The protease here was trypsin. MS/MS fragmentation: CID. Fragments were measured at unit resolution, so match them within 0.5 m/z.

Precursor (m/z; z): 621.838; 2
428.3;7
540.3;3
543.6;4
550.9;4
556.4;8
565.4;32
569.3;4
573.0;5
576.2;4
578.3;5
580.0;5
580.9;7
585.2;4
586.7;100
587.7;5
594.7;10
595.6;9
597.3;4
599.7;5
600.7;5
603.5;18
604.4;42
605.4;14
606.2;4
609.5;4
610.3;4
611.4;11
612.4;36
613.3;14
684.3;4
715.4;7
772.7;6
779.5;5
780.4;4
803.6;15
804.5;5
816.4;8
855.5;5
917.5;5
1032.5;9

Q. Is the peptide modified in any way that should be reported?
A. No, none.

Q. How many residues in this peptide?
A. Residues: 12.

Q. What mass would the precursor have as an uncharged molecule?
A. From (m/z − 1.00728) × 2 we get 1241.661 Da.

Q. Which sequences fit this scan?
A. LPDTTSSLVGPR
Match probability: 99%

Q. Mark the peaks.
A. 428.3 = y4, 565.4 = y11++, 597.3 = b6-H2O, 610.3 = y6-H2O, 611.4 = y6-NH3, 612.4 = parent-H2O++, 684.3 = b7-H2O, 715.4 = y7, 816.4 = y8, 917.5 = y9, 1032.5 = y10

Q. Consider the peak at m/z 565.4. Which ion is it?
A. You are looking at y11++ at m/z 565.4, which corresponds to the last 11 residues (PDTTSSLVGPR), charge 2+.

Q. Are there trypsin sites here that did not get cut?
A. Missed cleavages: none.

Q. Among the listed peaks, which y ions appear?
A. y4, y7, y8, y9, y10 and y11.